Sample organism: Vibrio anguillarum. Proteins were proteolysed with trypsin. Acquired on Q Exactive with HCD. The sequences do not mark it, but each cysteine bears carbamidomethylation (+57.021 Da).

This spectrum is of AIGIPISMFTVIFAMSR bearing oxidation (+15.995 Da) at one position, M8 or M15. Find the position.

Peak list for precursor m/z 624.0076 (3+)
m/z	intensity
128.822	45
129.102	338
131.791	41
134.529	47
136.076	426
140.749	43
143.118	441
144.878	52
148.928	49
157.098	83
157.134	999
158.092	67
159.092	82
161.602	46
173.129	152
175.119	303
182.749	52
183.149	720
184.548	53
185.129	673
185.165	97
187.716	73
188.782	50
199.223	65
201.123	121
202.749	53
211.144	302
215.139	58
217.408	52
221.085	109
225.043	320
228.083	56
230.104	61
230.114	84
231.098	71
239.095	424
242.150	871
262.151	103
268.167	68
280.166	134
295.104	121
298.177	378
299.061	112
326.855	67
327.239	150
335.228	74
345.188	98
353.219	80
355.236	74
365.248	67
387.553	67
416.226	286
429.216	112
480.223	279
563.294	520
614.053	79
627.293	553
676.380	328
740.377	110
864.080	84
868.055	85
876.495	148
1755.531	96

Site = M15; peptide = AIGIPISMFTVIFAM(ox)SR. The modification must be on M15, not on M8, to fit y4 at 480.223, y5 at 627.293 and y6 at 740.377.

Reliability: almost certain, 99%
Peaks accounted for: 157.134 -> a2, 242.150 -> b3, 185.129 -> b2, 627.293 -> y5, 563.294 -> y5-CH4SO, 298.177 -> internal-PIS, 676.380 -> y6-CH4SO, 175.119 -> y1, 416.226 -> y4-CH4SO, 480.223 -> y4, 327.239 -> a4, 876.495 -> y8-CH4SO, 280.166 -> internal-PIS-H2O, 429.216 -> internal-PISM, 740.377 -> y6, 262.151 -> y2, 345.188 -> y3-CH4SO, 355.236 -> b4, 268.167 -> internal-GIP, 158.092 -> y1-NH3